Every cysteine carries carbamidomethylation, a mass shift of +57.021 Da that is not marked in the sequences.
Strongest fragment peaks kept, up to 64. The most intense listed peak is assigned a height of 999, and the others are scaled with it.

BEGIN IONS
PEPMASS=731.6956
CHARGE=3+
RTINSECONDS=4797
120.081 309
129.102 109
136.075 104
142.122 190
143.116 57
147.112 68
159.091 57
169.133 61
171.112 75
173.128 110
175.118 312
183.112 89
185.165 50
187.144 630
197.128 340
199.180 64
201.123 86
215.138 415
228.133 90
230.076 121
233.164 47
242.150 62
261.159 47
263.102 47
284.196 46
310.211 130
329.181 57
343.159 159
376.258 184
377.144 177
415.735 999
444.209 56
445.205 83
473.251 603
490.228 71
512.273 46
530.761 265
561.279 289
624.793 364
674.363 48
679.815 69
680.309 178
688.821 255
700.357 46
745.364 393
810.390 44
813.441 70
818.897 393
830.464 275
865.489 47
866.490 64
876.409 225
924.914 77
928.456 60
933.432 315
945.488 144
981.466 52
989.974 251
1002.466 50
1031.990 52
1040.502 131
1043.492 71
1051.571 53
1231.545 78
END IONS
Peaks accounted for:
120.081: immonium F
175.118: y1
187.144: a2
197.128: b2-H2O
215.138: b2
228.133: int LN
230.076: int ND
233.164: int FL-CO
242.150: int LQ
261.159: int FL
263.102: int DF
310.211: b3-H2O
329.181: int TLN
343.159: int LND
377.144: int NDF
415.735: y7++
444.209: int TLND
473.251: y8++
490.228: int LNDF
530.761: y9++
561.279: y5
624.793: y11++
679.815: y12-H2O++
680.309: y12-NH3++
688.821: y12++
700.357: y6-NH3
745.364: y13++
810.390: y14-NH3++
813.441: y7-NH3
818.897: y14++
830.464: y7
876.409: y15++
924.914: y16-NH3++
928.456: y8-NH3
933.432: y16++
981.466: y17-NH3++
989.974: y17++
1031.990: y18-NH3++
1040.502: y18++
1043.492: y9-NH3
Interpretation: ITLNDFLQGMN[+0.9840]DIRPSAMR
Match probability: 0.99
Theoretical neutral mass: 2192.0718 Da; Error: -3.1 ppm; Bonds covered: 13 of 18; Measured neutral mass: 2192.065 Da

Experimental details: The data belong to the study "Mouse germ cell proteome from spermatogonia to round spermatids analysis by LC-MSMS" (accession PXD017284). The specimen is from Mus musculus. Protease for the digest: trypsin. Fragmentation by HCD; spectra measured on Q Exactive HF.